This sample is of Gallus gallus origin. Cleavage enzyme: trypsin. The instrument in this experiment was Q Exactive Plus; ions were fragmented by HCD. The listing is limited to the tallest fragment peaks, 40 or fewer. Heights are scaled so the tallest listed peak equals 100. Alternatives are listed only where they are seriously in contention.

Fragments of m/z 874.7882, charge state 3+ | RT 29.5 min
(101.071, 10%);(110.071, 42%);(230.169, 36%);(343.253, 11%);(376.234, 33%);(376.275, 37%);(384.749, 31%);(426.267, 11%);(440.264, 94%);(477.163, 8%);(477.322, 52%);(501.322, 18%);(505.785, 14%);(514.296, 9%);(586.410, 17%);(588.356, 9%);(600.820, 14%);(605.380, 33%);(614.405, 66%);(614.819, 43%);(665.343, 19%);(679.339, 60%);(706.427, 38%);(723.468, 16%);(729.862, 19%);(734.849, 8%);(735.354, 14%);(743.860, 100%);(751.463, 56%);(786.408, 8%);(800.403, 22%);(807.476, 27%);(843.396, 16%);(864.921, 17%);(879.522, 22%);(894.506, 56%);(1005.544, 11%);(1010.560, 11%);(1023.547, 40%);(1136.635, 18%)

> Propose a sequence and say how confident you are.
(tmt)-LTGLHQMW(diox)EELESTTQTK(tmt) [strong]

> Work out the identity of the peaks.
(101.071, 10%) Imm-Q;(110.071, 42%) Imm-H;(230.169, 36%) cleaved tag;(343.253, 11%) b1;(376.234, 33%) b5++;(376.275, 37%) y1;(384.749, 31%) unknown;(426.267, 11%) unknown;(440.264, 94%) b6++;(477.163, 8%) int W(diox)EE;(477.322, 52%) y2;(501.322, 18%) b3;(505.785, 14%) b7++;(514.296, 9%) unknown;(586.410, 17%) a4;(588.356, 9%) y3-NH3;(600.820, 14%) unknown;(605.380, 33%) y3;(614.405, 66%) b4;(614.819, 43%) b8++;(665.343, 19%) unknown;(679.339, 60%) b9++;(706.427, 38%) y4;(723.468, 16%) a5;(729.862, 19%) unknown;(734.849, 8%) b10-H2O++;(735.354, 14%) b10-NH3++;(743.860, 100%) b10++;(751.463, 56%) b5;(786.408, 8%) unknown;(800.403, 22%) b11++;(807.476, 27%) y5;(843.396, 16%) unknown;(864.921, 17%) b12++;(879.522, 22%) b6;(894.506, 56%) y6;(1005.544, 11%) y7-H2O;(1010.560, 11%) b7;(1023.547, 40%) y7;(1136.635, 18%) y8

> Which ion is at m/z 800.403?
m/z 800.403: b11++, the first 11 residues (LTGLHQMWEEL), charge 2+.

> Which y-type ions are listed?
y1, y2, y3, y4, y5, y6, y7 and y8.

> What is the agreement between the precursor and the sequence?
+0.6 ppm, based on a calculated m/z of 874.7877.

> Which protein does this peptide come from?
Spectrin beta chain (SPTBN1, A0A1D5PJY1), residues 1355 to 1372.